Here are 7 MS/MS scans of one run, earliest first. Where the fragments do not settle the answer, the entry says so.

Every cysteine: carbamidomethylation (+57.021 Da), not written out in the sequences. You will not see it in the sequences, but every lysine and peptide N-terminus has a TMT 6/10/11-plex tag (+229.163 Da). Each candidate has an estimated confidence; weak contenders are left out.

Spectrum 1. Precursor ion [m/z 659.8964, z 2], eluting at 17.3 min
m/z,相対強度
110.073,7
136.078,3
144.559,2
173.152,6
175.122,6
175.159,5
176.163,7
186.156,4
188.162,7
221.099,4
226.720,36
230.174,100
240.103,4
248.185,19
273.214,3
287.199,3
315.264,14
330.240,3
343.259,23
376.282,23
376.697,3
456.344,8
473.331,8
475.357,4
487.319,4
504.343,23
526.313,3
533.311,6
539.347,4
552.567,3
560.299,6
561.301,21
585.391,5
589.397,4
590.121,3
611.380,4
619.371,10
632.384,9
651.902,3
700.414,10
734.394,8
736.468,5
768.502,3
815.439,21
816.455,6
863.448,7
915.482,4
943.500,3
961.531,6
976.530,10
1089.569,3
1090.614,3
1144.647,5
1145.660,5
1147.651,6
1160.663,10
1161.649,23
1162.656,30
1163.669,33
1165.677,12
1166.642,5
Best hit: LLEDDQK
How sure: 0.95
Calculated monoisotopic mass: 1317.7546 Da | Matched intensity: 44% | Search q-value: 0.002 | Precursor neutral mass: 1317.778 Da
Fragment assignments: 230.174: intact tag, 376.282: y1, 504.343: y2, 343.259: b1, 815.439: b5, 315.264: a1, 976.530: y6, 619.371: y3, 700.414: b4, 456.344: b2, 734.394: y4, 863.448: y5, 816.455: b5 isotope, 585.391: b3, 487.319: y2-NH3, 943.500: b6

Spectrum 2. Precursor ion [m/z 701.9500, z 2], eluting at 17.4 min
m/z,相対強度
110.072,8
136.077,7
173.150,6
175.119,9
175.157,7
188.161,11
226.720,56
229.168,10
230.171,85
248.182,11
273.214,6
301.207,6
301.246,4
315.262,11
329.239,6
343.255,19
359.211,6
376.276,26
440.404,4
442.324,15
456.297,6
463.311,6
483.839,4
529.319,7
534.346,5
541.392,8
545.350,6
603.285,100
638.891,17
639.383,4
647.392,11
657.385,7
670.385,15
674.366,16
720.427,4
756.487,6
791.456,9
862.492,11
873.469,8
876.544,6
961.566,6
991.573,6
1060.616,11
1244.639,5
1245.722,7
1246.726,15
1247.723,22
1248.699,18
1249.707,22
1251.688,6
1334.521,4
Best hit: IVVAGSPSSK
How sure: 0.98
Calculated monoisotopic mass: 1401.8597 Da | Matched intensity: 33% | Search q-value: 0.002 | Precursor neutral mass: 1401.885 Da
Fragment assignments: 230.171: intact tag, 376.276: y1, 343.255: b1, 442.324: b2, 647.392: y4, 1060.616: y9, 315.262: a1, 862.492: y7, 791.456: y6, 541.392: b3, 961.566: y8, 463.311: y2, 756.487: b6, 359.211: y5-NH3++

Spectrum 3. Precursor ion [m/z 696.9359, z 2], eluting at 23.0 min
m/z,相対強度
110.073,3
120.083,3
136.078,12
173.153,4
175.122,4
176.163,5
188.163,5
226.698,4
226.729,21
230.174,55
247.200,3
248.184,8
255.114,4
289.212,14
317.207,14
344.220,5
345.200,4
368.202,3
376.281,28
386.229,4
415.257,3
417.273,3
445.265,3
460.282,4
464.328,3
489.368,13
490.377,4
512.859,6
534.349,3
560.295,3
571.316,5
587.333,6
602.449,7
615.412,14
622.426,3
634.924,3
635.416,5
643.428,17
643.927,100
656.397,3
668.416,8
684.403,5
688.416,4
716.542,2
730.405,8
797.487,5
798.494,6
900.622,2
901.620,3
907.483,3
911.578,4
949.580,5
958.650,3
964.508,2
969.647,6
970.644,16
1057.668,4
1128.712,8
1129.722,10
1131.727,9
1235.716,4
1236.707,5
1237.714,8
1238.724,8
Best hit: no reliable match
Precursor neutral mass: 1391.857 Da

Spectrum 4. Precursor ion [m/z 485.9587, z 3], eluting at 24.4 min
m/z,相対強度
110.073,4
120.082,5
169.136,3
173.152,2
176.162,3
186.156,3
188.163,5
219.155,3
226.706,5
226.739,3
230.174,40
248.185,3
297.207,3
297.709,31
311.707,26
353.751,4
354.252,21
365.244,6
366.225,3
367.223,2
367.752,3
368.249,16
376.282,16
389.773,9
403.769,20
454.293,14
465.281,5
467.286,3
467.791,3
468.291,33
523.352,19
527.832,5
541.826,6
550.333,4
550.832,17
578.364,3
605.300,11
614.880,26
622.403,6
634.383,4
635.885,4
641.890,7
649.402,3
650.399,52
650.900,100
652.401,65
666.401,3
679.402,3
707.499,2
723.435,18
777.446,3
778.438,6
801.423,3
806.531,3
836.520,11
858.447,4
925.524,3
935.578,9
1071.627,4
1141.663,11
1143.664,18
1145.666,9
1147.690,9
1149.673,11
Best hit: HRVLANCK
How sure: 0.85
Calculated monoisotopic mass: 1454.8546 Da | Matched intensity: 18% | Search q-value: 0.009 | Precursor neutral mass: 1454.854 Da
Fragment assignments: 230.174: intact tag, 311.707: b3++, 403.769: b5++, 368.249: b4++, 376.282: y1, 622.403: b3, 110.073: imm(H), 806.531: b5, 467.791: y6++ isotope, 467.286: y6++

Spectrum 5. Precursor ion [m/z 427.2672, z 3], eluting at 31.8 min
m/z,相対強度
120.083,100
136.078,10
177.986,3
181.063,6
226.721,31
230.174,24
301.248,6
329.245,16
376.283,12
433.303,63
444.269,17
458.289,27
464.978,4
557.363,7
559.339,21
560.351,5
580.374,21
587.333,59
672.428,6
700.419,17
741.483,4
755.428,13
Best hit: VEELFGK
How sure: 0.98
Calculated monoisotopic mass: 1278.7589 Da | Matched intensity: 80% | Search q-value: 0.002 | Precursor neutral mass: 1278.780 Da
Fragment assignments: 120.083: imm(F), 433.303: y2, 587.333: b3, 458.289: b2, 230.174: intact tag, 559.339: a3, 580.374: y3, 700.419: b4, 329.245: b1, 376.283: y1, 672.428: a4, 301.248: a1, 560.351: a3 isotope

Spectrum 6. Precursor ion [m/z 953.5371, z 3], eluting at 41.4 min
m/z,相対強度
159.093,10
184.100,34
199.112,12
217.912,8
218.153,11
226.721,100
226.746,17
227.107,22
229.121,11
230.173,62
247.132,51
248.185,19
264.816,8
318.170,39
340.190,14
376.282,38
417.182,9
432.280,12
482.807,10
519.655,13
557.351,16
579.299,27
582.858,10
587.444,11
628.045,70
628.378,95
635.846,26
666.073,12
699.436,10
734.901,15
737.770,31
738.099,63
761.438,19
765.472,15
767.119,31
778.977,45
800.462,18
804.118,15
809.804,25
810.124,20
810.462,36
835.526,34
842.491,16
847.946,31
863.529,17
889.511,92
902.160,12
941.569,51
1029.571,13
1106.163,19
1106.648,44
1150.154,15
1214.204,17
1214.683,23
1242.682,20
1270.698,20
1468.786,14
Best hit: none found
Precursor neutral mass: 2857.589 Da

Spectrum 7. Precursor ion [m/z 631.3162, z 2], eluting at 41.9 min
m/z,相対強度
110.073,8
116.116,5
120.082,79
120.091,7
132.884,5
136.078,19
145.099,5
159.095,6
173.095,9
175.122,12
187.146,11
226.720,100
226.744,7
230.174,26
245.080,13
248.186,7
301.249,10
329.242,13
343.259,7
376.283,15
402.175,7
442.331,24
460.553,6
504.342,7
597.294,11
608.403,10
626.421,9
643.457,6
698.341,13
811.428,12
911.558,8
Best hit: unknown
Precursor neutral mass: 1260.618 Da

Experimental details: Organism: Arabidopsis thaliana. Whole 9-day-old seedlings treated 12 h with 5 µg/mL tunicamycin or untreated; urea lysis, TCA precipitation, trypsin digestion, TMT labelling, high-pH reverse-phase fractionation, nanoLC-MS/MS on Q Exactive Plus. Recorded for this sample: material: whole seedlings. Proteins were cut into peptides with trypsin. Fragmentation method: HCD.